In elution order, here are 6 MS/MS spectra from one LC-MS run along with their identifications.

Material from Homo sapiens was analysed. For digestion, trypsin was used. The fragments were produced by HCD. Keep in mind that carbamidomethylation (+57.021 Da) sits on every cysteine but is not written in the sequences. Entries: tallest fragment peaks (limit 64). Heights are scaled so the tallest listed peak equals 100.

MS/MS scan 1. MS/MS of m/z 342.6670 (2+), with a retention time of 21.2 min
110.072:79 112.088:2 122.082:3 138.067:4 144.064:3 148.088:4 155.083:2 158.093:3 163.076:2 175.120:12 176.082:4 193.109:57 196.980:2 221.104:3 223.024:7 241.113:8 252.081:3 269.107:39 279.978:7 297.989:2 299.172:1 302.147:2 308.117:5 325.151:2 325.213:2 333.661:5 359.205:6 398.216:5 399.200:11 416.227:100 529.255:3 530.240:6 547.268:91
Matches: {"HMGPSR": "95%"}
PTMs: none
Theoretical neutral mass: 683.3173 Da
Source protein: Metastasis-associated protein MTA1 (MTA1, Q13330)
Organism: Homo sapiens
Peaks accounted for: 110.072 -> imm(H), 112.088 -> imm(R-NH3), 155.083 -> internal GP, 158.093 -> y1-NH3, 175.120 -> y1, 241.113 -> a2, 269.107 -> b2, 308.117 -> b3-H2O, 333.661 -> prec-H2O^2, 359.205 -> y3, 398.216 -> y4-H2O, 399.200 -> y4-NH3, 416.227 -> y4, 529.255 -> y5-H2O, 530.240 -> y5-NH3, 547.268 -> y5

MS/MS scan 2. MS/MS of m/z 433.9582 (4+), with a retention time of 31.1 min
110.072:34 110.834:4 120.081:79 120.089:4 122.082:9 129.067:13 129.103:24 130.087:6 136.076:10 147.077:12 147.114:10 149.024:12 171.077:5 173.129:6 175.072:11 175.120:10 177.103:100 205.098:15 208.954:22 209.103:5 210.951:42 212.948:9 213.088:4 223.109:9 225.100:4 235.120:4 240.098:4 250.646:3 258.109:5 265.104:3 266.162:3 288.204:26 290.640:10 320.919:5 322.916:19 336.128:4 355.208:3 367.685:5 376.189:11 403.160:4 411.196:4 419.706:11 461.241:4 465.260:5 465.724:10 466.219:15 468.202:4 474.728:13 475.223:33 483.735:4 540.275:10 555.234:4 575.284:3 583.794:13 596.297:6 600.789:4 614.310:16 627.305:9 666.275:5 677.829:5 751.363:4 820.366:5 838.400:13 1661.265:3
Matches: {"GFSSTSSLQSHMQAHK": "99%"}
PTMs: none
Theoretical neutral mass: 1731.7999 Da
Source protein: Zinc finger protein 423 (ZNF423, Q2M1K9)
Organism: Homo sapiens
Peaks accounted for: 110.072 -> imm(H), 120.081 -> imm(F), 129.103 -> y1-H2O, 130.087 -> y1-NH3, 147.077 -> internal SS-CO, 147.114 -> y1, 175.072 -> internal SS, 177.103 -> a2, 205.098 -> b2, 209.103 -> internal AH, 225.100 -> internal SH, 266.162 -> y2-H2O, 355.208 -> y3, 376.189 -> y6^2, 411.196 -> y7-NH3^2, 419.706 -> y7^2, 465.260 -> y4-H2O, 468.202 -> internal HMQA, 474.728 -> y8-H2O^2, 475.223 -> y8-NH3^2, 483.735 -> y8^2, 540.275 -> y9^2, 575.284 -> y10-NH3^2, 583.794 -> y10^2, 614.310 -> y5, 627.305 -> y11^2, 677.829 -> y12^2, 751.363 -> y6, 838.400 -> y7

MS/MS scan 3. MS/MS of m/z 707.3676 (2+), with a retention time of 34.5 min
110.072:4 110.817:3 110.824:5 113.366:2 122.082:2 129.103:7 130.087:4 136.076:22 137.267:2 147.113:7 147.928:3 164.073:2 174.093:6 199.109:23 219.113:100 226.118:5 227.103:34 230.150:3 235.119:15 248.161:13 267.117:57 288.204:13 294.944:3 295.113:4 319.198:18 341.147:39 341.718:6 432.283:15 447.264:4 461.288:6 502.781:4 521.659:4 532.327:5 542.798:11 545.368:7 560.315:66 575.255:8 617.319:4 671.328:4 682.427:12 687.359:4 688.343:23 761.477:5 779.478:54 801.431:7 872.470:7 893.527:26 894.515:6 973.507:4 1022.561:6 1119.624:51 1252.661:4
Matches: {"YMPQ[Deamidated]NPHIIATK": "95%"}
PTMs: deamidation on Q4
Theoretical neutral mass: 1412.7122 Da
Source protein: Histone-binding protein RBBP7 (RBBP7, Q16576)
Organism: Homo sapiens
Peaks accounted for: 110.072 -> imm(H), 129.103 -> y1-H2O, 130.087 -> y1-NH3, 136.076 -> imm(Y), 147.113 -> y1, 199.109 -> internal PQ[Deamidated]-CO, 227.103 -> internal PQ[Deamidated], 230.150 -> y2-H2O, 235.119 -> internal PH, 248.161 -> y2, 267.117 -> a2, 295.113 -> b2, 319.198 -> y3, 341.147 -> internal PQ[Deamidated]N, 341.718 -> y6^2, 432.283 -> y4, 447.264 -> y8^2, 461.288 -> internal PHII, 502.781 -> y9-H2O^2, 532.327 -> internal PHIIA, 545.368 -> y5, 560.315 -> y10^2, 617.319 -> y11-NH3^2, 682.427 -> y6, 688.343 -> internal PQ[Deamidated]NPHI, 761.477 -> y7-H2O, 779.478 -> y7, 893.527 -> y8, 1022.561 -> y9, 1119.624 -> y10

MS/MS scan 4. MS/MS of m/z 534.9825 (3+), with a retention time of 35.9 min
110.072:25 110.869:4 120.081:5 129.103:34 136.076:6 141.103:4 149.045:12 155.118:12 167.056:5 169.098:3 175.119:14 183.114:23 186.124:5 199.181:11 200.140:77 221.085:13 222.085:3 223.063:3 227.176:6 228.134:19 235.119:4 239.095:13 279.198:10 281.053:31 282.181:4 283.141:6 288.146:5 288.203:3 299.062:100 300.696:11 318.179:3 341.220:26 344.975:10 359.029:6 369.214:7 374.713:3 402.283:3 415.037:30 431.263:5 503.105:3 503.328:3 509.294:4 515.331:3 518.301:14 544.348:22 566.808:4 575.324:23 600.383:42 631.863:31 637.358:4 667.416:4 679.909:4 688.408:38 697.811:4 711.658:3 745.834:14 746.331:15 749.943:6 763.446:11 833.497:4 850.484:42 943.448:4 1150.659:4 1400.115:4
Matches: {"NLLLNGKSYPTKVR": "99%"}
PTMs: none
Theoretical neutral mass: 1601.9253 Da
Source protein: Metastasis-associated protein MTA1 (MTA1, Q13330)
Organism: Homo sapiens
Peaks accounted for: 136.076 -> imm(Y), 175.119 -> y1, 186.124 -> internal GK, 199.181 -> internal LL-CO, 200.140 -> a2, 227.176 -> internal LL, 228.134 -> b2, 300.696 -> y5^2, 341.220 -> b3, 402.283 -> y3, 503.328 -> y4, 509.294 -> y9-H2O^2, 518.301 -> y9^2, 566.808 -> y10-NH3^2, 575.324 -> y10^2, 600.383 -> y5, 631.863 -> y11^2, 688.408 -> y12^2, 763.446 -> y6, 850.484 -> y7

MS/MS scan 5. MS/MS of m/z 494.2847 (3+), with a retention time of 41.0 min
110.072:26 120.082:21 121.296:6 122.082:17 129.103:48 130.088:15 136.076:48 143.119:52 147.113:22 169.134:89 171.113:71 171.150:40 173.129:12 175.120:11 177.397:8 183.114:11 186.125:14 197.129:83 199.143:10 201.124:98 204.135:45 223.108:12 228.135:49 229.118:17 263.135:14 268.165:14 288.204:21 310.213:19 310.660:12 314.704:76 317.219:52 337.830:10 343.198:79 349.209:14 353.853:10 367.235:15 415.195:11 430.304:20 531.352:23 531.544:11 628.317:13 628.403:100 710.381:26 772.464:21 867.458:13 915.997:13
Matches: {"VAPVINN[Deamidated]GSPTILGK": "85%", "VAPVIN[Deamidated]NGSPTILGK": "15%"}
Same sequence; the site is what is uncertain.
PTMs: deamidation on N7
Theoretical neutral mass: 1479.8297 Da
Source protein: Metastasis-associated protein MTA1 (MTA1, Q13330)
Organism: Homo sapiens
Peaks accounted for under the best match: 129.103 -> y1-H2O, 130.088 -> y1-NH3, 143.119 -> a2, 147.113 -> y1, 171.113 -> b2, 186.125 -> y2-H2O, 204.135 -> y2, 268.165 -> b3, 310.213 -> internal PVI, 314.704 -> y6^2, 317.219 -> y3, 367.235 -> b4, 430.304 -> y4, 531.352 -> y5, 628.403 -> y6, 772.464 -> y8

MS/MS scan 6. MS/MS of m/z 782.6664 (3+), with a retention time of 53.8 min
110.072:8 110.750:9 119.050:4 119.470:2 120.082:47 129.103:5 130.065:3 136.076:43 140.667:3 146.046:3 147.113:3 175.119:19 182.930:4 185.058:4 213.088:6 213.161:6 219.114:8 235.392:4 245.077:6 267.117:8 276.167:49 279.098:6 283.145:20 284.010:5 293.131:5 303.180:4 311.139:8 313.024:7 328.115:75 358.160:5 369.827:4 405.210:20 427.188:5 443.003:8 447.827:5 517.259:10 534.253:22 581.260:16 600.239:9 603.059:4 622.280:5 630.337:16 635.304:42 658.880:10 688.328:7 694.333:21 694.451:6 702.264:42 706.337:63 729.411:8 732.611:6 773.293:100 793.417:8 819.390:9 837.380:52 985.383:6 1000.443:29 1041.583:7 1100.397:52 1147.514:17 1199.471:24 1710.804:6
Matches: {"[Acetyl]-MNWIDAPDDVFYMATEETR": "90%"}
PTMs: acetylation on the N-terminus
Theoretical neutral mass: 2344.9980 Da
Source protein: Metastasis-associated protein MTA1 (MTA1, Q13330)
Organism: Homo sapiens
Peaks accounted for: 120.082 -> imm(F), 136.076 -> imm(Y), 175.119 -> y1, 213.088 -> internal PD, 276.167 -> y2, 283.145 -> internal FY-CO, 311.139 -> internal FY, 328.115 -> internal PDD, 405.210 -> y3, 534.253 -> y4, 635.304 -> y5, 688.328 -> y6-H2O, 706.337 -> y6, 837.380 -> y7, 1000.443 -> y8, 1147.514 -> y9